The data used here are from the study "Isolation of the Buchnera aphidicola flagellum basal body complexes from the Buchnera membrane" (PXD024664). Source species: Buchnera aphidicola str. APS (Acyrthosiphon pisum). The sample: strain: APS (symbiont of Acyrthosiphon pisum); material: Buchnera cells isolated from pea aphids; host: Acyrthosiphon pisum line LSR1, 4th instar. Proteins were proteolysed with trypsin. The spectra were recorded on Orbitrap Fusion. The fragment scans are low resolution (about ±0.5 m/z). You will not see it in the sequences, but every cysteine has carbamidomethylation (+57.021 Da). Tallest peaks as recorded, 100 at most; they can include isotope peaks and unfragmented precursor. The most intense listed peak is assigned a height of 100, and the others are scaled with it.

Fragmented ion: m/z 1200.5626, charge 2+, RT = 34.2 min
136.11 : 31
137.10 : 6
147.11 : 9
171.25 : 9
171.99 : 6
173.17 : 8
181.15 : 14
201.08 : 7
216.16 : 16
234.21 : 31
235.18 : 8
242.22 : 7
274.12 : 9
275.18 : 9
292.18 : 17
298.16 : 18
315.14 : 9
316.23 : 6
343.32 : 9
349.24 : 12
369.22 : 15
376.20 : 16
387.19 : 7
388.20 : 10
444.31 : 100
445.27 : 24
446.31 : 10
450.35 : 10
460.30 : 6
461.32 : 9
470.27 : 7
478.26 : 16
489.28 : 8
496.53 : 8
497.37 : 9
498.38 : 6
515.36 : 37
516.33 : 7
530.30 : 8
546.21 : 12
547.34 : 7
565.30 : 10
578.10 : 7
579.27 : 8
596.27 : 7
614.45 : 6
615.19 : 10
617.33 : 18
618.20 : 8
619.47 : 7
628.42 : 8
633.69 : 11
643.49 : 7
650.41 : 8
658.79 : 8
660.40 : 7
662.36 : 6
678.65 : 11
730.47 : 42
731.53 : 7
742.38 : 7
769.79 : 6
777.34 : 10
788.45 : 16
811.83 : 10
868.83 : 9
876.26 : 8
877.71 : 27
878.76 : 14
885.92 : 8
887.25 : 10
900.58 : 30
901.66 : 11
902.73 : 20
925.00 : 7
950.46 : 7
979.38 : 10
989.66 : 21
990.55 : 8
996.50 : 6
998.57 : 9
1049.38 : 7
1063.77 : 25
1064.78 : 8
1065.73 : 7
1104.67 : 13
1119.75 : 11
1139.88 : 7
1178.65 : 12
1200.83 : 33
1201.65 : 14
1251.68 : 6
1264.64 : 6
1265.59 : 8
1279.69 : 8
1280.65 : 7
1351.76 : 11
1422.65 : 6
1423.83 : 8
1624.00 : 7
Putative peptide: YQGESIVSNASCTTNCLAPLSK [99%]
Modifications: only the fixed ones
Molecular formula: C99H162N28O37S2
Calculated mass: 2399.1097 Da
Precursor error: +0.4 ppm
Explained intensity: 35%
Backbone bonds with an ion: 15 of 21
From protein: Glyceraldehyde-3-phosphate dehydrogenase (gapA, P57384)
Protein positions: 139-160
Neutral mass: 2399.111 Da
Fragment assignments: 444.31 [y(4)+], 515.36 [y(5)+], 234.21 [y(2)+], 445.27 [y(4)+ 13C], 292.18 [b(2)+], 478.26 [b(4)+], 216.16 [y(2)-H2O+], 788.45 [y(7)+], 1104.67 [y(10)+], 349.24 [b(3)+], 1351.76 [y(12)+], 565.30 [b(5)+], 777.34 [b(7)+], 275.18 [b(2)-NH3+], 147.11 [y(1)+], 497.37 [y(5)-H2O+], 274.12 [b(2)-H2O+], 461.32 [b(4)-NH3+], 650.41 [a(6)+], 628.42 [y(6)+], 1279.69 [b(12)-NH3+], 950.46 [a(9)+], 660.40 [b(6)-H2O+], 1280.65 [b(12)-NH3+ 13C], 516.33 [y(5)+ 13C], 1264.64 [y(11)+], 460.30 [b(4)-H2O+], 1422.65 [y(13)+]